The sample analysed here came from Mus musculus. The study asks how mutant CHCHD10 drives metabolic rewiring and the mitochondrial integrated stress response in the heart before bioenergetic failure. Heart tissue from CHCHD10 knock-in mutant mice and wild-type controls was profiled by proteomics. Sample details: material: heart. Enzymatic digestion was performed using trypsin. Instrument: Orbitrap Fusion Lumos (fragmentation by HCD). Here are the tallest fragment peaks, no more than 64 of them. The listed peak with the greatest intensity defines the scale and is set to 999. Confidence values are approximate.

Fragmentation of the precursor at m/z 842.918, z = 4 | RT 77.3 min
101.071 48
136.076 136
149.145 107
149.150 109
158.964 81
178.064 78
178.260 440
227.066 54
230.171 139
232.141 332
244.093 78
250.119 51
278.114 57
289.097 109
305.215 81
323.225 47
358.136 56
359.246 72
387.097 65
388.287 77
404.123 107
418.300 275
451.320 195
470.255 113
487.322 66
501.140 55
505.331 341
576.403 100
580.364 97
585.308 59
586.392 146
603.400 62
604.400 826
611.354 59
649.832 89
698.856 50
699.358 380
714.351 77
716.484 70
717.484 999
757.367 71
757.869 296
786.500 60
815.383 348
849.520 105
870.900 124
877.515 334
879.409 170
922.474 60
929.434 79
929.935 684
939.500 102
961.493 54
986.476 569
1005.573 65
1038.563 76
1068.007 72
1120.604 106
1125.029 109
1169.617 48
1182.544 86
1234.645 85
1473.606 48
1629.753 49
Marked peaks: 717.484 b4 | 604.400 b3 | 929.935 y13 2+ | 986.476 y14 2+ | 815.383 y11 2+ | 505.331 b2 | 877.515 b5 | 232.141 y2 | 757.869 y10 2+ | 418.300 b1 | 879.409 y12 2+ | 586.392 b3-H2O | 136.076 imm(Y) | 870.900 y12-NH3 2+ | 470.255 y5 2+ | 1125.029 y16 2+ | 289.097 internal C[Carbamidomethyl]Q | 404.123 internal C[Carbamidomethyl]QD | 1120.604 b7 | 849.520 a5 | 939.500 y5 | 576.403 a3 | 649.832 y8 2+ | 1182.544 y17 2+ | 1234.645 b8 | 305.215 cleaved tag | 244.093 internal QD | 714.351 y9 2+ | 1038.563 y6 | 1068.007 y15 2+ | 487.322 b2-H2O | 1005.573 b6 | 922.474 y5-NH3 | 585.308 y7 2+ | 278.114 internal NY | 358.136 internal QDN | 250.119 internal NY-CO | 1629.753 y11 | 101.071 imm(Q) | 1169.617 y7
Potential peptides:
#1 [TMTpro]-LSVLC[Carbamidomethyl]QDNYLTQDSEEMVC[Carbamidomethyl]K[TMTpro]DGR (0.99)
PTMs: a TMTpro tag on the N-terminus, carbamidomethylation on C5, carbamidomethylation on C19 and a TMTpro tag on K20 | Calculated mass: 3367.6344 Da | Share of listed intensity explained: 75% | From protein: Complement factor H (Cfh, P06909) | Observed mass: 3367.643 Da